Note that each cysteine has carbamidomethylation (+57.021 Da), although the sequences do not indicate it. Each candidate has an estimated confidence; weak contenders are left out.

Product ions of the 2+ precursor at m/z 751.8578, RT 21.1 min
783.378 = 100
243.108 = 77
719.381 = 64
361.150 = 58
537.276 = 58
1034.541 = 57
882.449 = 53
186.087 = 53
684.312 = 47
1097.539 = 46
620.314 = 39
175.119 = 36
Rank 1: ANGYNTVVM(ox)GASFR (confident)
Mods: oxidation on M9 | Mass error: +1.8 ppm | Bonds covered: 8 of 13 | Order not fixed by the main ion series: A1-N2, N5-T6, G10-F13
Annotated peaks:
783.378 = 100 [y7]
243.108 = 77 [b3]
719.381 = 64 [y7-CH4SO]
361.150 = 58 [none]
537.276 = 58 [y5]
1034.541 = 57 [none]
882.449 = 53 [y8]
186.087 = 53 [b2]
684.312 = 47 [y6]
1097.539 = 46 [y10]
620.314 = 39 [y6-CH4SO]
175.119 = 36 [y1]

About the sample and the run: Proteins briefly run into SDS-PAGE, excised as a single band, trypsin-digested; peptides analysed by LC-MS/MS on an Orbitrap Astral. Sample details: material: biological traces on historical clothing; extract: SDS-PAGE single band, trypsin digest. Proteins were subjected to digestion with trypsin. These spectra were measured on Orbitrap Astral.